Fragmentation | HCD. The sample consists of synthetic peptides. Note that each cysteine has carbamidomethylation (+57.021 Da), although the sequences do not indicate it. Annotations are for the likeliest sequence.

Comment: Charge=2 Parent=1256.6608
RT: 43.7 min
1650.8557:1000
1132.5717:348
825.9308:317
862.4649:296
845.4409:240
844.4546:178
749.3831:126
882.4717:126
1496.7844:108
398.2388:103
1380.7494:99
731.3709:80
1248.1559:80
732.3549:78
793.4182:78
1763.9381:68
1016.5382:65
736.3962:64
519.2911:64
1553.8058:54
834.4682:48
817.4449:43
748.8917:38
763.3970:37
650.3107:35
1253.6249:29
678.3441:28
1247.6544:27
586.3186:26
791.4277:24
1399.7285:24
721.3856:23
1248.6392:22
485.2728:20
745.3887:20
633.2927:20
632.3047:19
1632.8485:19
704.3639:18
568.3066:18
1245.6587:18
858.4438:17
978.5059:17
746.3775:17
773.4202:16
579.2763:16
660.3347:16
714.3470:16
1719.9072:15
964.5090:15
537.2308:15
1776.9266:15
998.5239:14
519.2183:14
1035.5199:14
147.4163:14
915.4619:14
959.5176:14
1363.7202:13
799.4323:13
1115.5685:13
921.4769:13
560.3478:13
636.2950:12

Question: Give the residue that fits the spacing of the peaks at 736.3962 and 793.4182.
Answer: A gap of 57.0220 fits glycine (G), residue mass 57.0215.

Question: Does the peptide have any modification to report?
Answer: No, nothing to report.

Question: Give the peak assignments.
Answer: 398.2388: y4, 485.2728: b5, 519.2911: PGPPGL internal, 568.3066: b6-H2O, 586.3186: b6, 721.3856: a7, 731.3709: b7-H2O, 732.3549: b7-NH3, 736.3962: y8, 748.8917: y17 2+, 749.3831: b7, 793.4182: y9, 825.9308: y19 2+, 834.4682: a8, 844.4546: b8-H2O, 845.4409: b8-NH3, 862.4649: b8, 882.4717: y20 2+, 921.4769: y10, 959.5176: b9, 978.5059: y11, 998.5239: b10-H2O, 1016.5382: b10, 1035.5199: y12, 1132.5717: y13, 1245.6587: y14, 1247.6544: precursor-H2O 2+, 1248.1559: precursor-NH3 2+, 1363.7202: b14-NH3, 1380.7494: b14, 1399.7285: y16, 1496.7844: y17, 1553.8058: y18, 1632.8485: y19-H2O, 1650.8557: y19, 1719.9072: b18, 1763.9381: y20, 1776.9266: b19

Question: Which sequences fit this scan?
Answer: VLASNTYLPGPPGLPGGQGPPGSPGPK (prob. 99%)

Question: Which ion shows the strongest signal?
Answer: Assignment for m/z 1650.8557: y19, i.e. the last 19 residues (PGPPGLPGGQGPPGSPGPK), charge 1+.